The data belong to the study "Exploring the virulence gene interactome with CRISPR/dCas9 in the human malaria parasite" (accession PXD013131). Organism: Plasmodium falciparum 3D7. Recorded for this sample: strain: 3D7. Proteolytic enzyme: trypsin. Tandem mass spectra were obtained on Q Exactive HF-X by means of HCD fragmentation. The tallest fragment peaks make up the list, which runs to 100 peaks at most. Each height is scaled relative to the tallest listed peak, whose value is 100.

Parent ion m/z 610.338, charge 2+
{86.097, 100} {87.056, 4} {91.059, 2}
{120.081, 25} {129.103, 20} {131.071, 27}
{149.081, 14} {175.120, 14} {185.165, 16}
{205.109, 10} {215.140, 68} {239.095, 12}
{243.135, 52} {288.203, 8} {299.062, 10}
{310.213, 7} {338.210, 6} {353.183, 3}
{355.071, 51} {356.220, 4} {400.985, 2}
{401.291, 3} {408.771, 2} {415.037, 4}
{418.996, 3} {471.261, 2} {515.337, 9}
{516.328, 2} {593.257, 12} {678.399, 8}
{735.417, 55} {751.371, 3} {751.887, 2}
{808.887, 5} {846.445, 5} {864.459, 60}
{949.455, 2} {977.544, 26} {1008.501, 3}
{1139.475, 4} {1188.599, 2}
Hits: {"ELIEGYNILR": "99%"}
Modified residues: none; Elemental formula: C55H90N14O17; Calculated monoisotopic mass: 1218.6608 Da; Cleavages seen: 8 of 9; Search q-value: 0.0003; Protein: Calcium-dependent protein kinase 1 (CDPK1, P62344); Protein's organism: Plasmodium falciparum; Order not shown by the fragments: E1-L2
Matched peaks:
86.097	imm(L/I)
87.056	imm(N)
175.120	y1
215.140	a2
243.135	b2
288.203	y2
338.210	b3-H2O
356.220	b3
401.291	y3
515.337	y4
678.399	y5
735.417	y6
846.445	y7-H2O
864.459	y7
977.544	y8